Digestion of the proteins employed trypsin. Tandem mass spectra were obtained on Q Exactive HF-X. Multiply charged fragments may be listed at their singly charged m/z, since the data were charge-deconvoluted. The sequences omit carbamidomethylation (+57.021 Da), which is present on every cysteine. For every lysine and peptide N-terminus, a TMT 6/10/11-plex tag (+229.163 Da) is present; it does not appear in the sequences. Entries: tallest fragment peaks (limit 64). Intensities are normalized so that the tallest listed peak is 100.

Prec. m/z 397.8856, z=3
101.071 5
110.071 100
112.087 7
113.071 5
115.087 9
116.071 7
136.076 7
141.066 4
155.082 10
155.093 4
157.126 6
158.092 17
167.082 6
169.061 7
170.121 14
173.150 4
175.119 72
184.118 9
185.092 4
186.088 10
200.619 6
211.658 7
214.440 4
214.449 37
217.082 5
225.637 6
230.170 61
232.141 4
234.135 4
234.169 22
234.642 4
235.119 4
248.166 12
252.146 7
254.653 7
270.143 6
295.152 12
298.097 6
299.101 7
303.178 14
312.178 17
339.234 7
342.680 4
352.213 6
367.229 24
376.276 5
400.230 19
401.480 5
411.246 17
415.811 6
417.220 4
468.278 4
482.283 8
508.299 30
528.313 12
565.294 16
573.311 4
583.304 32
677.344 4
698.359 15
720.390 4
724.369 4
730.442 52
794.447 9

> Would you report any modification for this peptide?
None.

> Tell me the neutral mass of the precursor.
First m/z − 1.00728, then × 3: 1190.635 Da.

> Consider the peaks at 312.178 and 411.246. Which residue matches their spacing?
Between the peaks lies a gap of 99.068, matching valine (V), for which the residue mass is 99.068.

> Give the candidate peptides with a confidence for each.
  HTDTPVHR (confidence 0.99)

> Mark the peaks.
[(175.119, "y1"), (312.178, "y2"), (411.246, "y3"), (508.299, "y4"), (254.653, "y4++"), (724.369, "y6"), (367.229, "b1"), (184.118, "b1++"), (468.278, "b2"), (234.642, "b2++"), (583.304, "b3"), (342.680, "b4++"), (158.092, "y1-NH3"), (295.152, "y2-NH3"), (225.637, "b2-H2O++"), (565.294, "b3-H2O"), (339.234, "a1"), (217.082, "internal-TD"), (110.071, "imm(H)"), (112.087, "imm(R-NH3)"), (230.170, "cleaved tag")]

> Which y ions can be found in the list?
y1, y2, y3, y4 and y6.